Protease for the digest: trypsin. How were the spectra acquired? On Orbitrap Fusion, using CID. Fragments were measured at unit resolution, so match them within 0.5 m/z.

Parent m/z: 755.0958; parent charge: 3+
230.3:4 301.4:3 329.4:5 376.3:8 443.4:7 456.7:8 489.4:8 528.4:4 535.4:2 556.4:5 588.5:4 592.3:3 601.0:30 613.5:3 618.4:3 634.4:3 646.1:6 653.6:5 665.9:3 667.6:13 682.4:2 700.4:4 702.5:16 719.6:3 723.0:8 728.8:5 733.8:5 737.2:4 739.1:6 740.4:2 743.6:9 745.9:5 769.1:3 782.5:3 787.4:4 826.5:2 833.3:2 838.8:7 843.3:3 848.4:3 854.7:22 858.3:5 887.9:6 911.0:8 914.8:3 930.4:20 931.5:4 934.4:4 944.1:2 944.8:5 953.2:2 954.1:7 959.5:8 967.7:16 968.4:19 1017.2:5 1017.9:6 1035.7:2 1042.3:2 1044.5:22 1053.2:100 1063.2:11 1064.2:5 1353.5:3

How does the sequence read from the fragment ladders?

Precursor m/z = 755.0958, charge = 3+, neutral mass = 2262.266 Da.

Series: y; read from: C-terminus; start: water plus a proton (19.018):
y1 376.3: +357.3 = K(+229.16)
y2 489.4: +113.1 = L/I
y3 588.5: +99.1 = V
y4 702.5: +114.0 = N
y6 930.4: +227.9 = a gap that may be D + L/I, or E + V, or M + P, or N + N (this step gives no order)
From the last y ion up to MH+: 1332.9 = residues left unassigned

With a proton (1.007) as the starting point, the b ladder from the N-terminus reads:
b1 329.4: +328.4 = V with the terminal +229.16
b2 443.4: +114.0 = N
b3 556.4: +113.0 = L/I
b4 613.5: +57.1 = G
b5 700.4: +86.9 = S
b6 787.4: +87.0 = S

The complement of y 930.4 lies 546.5 from b 787.4: residues left unassigned

Sequence with mass gaps: (+229.16)-VNLGSS<546.5><227.9>NVLK(+229.16). Each L may be isoleucine.

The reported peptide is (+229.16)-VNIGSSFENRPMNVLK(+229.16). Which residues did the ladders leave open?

The gap of 546.5 is FENR, calculated 546.255.
The gap of 227.9 is PM, calculated 228.093.
The whole peptide comes to 2262.256 Da, against 2262.266 measured.

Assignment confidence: secure
Annotated peaks: 376.3 = y(1); 489.4 = y(2); 588.5 = y(3); 702.5 = y(4); 930.4 = y(6); 601.0 = y(8)++; 739.1 = y(10)++; 782.5 = y(11)++; 854.7 = y(13)++; 911.0 = y(14)++; 968.4 = y(15)++; 329.4 = b(1); 443.4 = b(2); 556.4 = b(3); 613.5 = b(4); 700.4 = b(5); 787.4 = b(6); 667.6 = b(10)++; 682.4 = b(5)-H2O; 528.4 = a(3); 931.5 = y(6) 13C